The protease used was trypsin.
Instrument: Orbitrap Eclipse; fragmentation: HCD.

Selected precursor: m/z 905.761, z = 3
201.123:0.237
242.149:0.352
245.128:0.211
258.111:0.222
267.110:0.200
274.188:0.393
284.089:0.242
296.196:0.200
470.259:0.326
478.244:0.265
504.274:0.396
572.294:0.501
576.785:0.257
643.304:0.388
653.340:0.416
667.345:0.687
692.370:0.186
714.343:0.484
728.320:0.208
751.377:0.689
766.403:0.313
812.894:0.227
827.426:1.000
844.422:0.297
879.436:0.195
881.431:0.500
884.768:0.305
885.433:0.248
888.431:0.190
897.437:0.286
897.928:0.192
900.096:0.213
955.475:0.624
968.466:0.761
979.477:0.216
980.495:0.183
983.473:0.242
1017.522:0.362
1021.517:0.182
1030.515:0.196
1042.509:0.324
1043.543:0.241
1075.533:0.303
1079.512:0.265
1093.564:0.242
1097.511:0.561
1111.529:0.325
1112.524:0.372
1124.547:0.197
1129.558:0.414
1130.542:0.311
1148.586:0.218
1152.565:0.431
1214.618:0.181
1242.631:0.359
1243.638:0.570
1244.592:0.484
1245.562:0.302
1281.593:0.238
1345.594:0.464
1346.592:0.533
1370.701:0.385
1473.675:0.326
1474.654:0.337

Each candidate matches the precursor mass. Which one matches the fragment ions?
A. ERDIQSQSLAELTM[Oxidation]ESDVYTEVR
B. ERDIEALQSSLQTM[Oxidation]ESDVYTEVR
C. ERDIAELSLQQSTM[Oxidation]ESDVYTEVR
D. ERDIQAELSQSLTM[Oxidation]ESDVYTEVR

ERDIEALQSSLQTM[Oxidation]ESDVYTEVR, candidate B. Matched b and y ions by option: 9 for A, 18 for B, 11 for C and 12 for D.

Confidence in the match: 0.99
Annotation: 201.123 (SL internal), 242.149 (LQ internal), 274.188 (y2), 478.244 (b8^2), 504.274 (y4), 643.304 (b5), 667.345 (y5), 714.343 (b6), 728.320 (y12-H2O^2), 766.403 (y6), 827.426 (b7), 881.431 (y7), 900.096 (parent-NH3^3), 955.475 (b8), 968.466 (y8), 1042.509 (b9), 1079.512 (y9-H2O), 1097.511 (y9), 1111.529 (b10-H2O), 1112.524 (b10-NH3), 1129.558 (b10), 1242.631 (b11), 1281.593 (y11-CH4SO), 1345.594 (y11), 1346.592 (y11 iso1), 1370.701 (b12), 1473.675 (y12)